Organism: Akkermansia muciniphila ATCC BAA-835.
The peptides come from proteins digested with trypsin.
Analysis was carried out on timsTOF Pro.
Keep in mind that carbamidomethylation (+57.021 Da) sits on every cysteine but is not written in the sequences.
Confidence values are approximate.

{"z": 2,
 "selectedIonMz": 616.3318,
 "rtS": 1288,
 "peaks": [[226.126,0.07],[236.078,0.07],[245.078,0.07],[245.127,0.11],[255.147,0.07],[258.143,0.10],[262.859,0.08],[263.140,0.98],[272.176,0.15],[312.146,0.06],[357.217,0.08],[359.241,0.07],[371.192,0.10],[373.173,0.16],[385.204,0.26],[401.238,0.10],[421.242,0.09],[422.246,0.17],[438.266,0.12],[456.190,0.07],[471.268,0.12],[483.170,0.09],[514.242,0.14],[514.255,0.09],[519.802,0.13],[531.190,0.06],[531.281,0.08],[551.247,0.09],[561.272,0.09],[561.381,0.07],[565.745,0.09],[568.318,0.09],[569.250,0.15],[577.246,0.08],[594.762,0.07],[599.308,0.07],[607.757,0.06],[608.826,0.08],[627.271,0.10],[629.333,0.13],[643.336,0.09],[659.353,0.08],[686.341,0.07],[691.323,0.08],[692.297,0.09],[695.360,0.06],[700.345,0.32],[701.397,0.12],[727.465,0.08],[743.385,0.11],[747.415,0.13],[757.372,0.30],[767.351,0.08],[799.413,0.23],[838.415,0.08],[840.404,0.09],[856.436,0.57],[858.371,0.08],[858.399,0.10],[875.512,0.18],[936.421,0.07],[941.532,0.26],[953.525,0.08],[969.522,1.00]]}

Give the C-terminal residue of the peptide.
Phenylalanine [F].

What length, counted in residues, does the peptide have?
11 residues in total.

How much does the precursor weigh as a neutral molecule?
1230.649 Da, from (m/z − 1.00728) × 2.

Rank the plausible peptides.
LGVDEKDVIPF
Assignment confidence: confident
Competing matches: none

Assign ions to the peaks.
y(2)-H2O (245.127), y(2) (263.140), int. DEK (373.173), b(4) (385.204), b(5) (514.255), y(9)(2+) (531.281), y(6)-NH3 (701.397), b(7) (757.372), b(8)-H2O (838.415), b(8) (856.436), a(9) (941.532), b(9) (969.522)

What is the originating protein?
Formate--tetrahydrofolate ligase (fhs, B2UN63), residues 30 to 40.

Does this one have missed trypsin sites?
Number missed: 1, directly after K6.

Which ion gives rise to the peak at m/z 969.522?
m/z 969.522 is assigned as b(9), that is, the first 9 residues (LGVDEKDVI), charge 1+.

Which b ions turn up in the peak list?
b4, b5, b7, b8 and b9.